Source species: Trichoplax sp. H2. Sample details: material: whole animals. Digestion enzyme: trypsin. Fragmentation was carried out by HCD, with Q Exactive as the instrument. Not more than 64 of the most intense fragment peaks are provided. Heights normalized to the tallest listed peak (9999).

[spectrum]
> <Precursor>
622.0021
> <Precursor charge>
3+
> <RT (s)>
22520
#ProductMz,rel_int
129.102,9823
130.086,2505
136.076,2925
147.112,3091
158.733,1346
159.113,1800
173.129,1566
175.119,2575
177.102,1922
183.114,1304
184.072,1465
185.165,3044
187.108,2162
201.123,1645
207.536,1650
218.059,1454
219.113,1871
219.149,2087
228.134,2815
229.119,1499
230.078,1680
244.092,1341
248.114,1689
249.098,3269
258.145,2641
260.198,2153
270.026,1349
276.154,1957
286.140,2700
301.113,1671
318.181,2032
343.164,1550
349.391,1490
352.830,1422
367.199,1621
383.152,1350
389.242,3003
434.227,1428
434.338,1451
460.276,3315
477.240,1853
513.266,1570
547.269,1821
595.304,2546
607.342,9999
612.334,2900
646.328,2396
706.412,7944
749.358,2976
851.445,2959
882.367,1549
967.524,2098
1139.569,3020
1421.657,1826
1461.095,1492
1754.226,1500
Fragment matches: 147.112 y1 | 276.154 y2 | 389.242 y3 | 460.276 y4 | 607.342 y5 | 706.412 y6 | 967.524 y9 | 1139.569 y11 | 228.134 b2 | 513.266 b5 | 612.334 b6 | 129.102 y1-H2O | 130.086 y1-NH3 | 258.145 y2-H2O | 595.304 b6-NH3 | 230.078 GDG internal | 286.140 EGV internal | 301.113 NEG internal | 318.181 VFA internal
Interpretation: LNEGVVIGDGGFVFALEK
Conf.: 99%
Mods: none
Precursor error: +3.6 ppm
Intensity explained: 49%
Bonds covered: 11 of 17
Protein match: Hcy-binding domain-containing protein (TRIADDRAFT_63716, B3RR62)
Order not shown by the fragments: L1-N2, E3-V5, G8-D9, G10-F12